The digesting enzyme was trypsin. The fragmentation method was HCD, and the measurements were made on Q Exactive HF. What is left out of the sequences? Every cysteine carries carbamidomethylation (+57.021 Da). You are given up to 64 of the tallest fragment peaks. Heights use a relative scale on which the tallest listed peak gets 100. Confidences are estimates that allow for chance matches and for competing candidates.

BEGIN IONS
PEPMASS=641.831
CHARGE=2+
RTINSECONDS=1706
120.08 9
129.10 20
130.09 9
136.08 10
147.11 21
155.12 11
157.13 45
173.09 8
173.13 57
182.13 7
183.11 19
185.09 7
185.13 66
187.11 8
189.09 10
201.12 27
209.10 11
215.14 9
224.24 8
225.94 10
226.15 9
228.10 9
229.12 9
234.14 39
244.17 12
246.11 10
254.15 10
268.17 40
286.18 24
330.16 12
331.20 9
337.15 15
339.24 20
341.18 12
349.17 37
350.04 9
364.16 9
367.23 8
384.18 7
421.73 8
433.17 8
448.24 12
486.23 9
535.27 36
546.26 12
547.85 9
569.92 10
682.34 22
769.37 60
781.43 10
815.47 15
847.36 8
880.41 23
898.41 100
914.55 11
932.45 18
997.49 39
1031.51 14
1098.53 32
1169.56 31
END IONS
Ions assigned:
147.11: y1 +K
234.14: y2 +S
349.17: y3 +D
448.24: y4 +V
535.27: y5 +S
682.34: y6 +F
769.37: y7 +S
898.41: y8 +E
997.49: y9 +V
1098.53: y10 +T
1169.56: y11 +A
185.13: b2 +IA
286.18: b3 +T
129.10: y1-H2O
130.09: y1-NH3
880.41: y8-H2O
268.17: b3-H2O
367.23: b4-H2O
1031.51: b10-H2O
157.13: a2
173.09: AT internal
173.13: TV-CO internal
183.11: TV-H2O internal
187.11: SV internal
201.12: TV internal
229.12: VE internal
330.16: TVE internal
120.08: imm(F)
Best match: IATVESFSVDSK
Certainty: high
Share of listed intensity explained: 71%
Order taken from the database: none